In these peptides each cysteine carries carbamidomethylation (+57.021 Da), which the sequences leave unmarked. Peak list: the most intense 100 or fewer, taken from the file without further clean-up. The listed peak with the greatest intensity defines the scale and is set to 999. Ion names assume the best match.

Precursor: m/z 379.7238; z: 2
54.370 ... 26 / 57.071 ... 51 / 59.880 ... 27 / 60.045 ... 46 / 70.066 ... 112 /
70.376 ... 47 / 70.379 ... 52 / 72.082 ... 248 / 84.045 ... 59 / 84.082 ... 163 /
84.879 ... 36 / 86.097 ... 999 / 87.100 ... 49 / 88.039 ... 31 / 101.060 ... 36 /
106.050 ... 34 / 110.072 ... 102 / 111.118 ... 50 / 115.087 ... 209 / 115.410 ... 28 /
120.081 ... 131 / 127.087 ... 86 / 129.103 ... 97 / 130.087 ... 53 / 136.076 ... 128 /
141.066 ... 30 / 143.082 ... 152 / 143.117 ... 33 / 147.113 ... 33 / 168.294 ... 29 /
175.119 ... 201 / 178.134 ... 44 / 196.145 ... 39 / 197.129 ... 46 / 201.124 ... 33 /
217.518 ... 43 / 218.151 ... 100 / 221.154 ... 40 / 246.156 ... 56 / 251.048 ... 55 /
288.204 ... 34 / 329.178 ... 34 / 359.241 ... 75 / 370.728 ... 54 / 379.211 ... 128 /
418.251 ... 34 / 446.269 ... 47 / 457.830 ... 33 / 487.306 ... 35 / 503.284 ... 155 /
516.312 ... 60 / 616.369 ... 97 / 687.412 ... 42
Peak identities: 147.113 y1 | 218.151 y2 | 503.284 y5 | 616.369 y6 | 687.412 y7 | 143.082 b2 | 129.103 y1-H2O | 130.087 y1-NH3 | 201.124 y2-NH3 | 115.087 a2 | 84.082 immonium K-NH3 | 86.097 immonium L/I | 88.039 immonium D | 87.100 immonium L/I M+1
Interpretation: AALGLDAK, probability 0.99
Modifications: none | Explained intensity: 47% | Bond coverage: 5 of 7 | Stretches of unproven order: G4-D6

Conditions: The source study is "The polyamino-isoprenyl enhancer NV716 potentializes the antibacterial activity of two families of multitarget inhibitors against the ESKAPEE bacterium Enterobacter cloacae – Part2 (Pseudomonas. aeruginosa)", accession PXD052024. Derived from Pseudomonas aeruginosa BWHPSA046. The sample: strain: PAO1; material: total cell lysate; extract: streptavidin enrichment of desthiobiotin-clicked proteins. The enzyme used for digestion was trypsin. The instrument was Q Exactive Plus. Processing: isotope clusters collapsed and converted to charge 1; other peaks left as measured.